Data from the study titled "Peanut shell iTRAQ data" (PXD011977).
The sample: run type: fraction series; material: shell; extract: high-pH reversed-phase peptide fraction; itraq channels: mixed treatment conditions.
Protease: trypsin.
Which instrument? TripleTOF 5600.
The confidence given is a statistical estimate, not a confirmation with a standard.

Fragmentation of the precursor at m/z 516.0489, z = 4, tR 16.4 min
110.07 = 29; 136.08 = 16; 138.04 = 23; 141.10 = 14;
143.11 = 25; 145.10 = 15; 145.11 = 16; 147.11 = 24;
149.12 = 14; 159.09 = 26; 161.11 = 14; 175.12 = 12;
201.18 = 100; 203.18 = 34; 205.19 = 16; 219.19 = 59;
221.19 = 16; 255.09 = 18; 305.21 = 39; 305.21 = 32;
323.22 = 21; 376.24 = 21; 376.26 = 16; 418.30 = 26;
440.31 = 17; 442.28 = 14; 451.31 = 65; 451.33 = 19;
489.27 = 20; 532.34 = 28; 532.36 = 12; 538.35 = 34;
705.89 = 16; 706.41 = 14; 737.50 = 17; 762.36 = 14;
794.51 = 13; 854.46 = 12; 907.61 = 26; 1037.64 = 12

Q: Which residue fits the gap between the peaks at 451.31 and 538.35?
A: Between the peaks lies a gap of 87.04, matching serine (S), for which the residue mass is 87.03.

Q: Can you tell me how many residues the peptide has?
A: Its length is 10 residues.

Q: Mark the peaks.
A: 451.31 (y1 +K[iTRAQ8plex]), 538.35 (y2 +S), 737.50 (b1 +[iTRAQ8plex]-K[iTRAQ8plex]), 794.51 (b2 +G), 907.61 (b3 +L), 705.89 (b7++), 305.21 (tag ion)

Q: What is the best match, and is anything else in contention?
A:
- [iTRAQ8plex]-K[iTRAQ8plex]GLMEQDLSK[iTRAQ8plex] 99%

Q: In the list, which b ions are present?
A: b1, b2, b3 and b7.

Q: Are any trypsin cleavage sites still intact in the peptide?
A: Count: 1. Location: after K1.

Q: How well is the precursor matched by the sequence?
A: The expected m/z is 516.0590, making the error -19.5 ppm.

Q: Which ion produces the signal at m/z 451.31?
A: What appears at m/z 451.31 is y1, namely the last residue (K), charge 1+.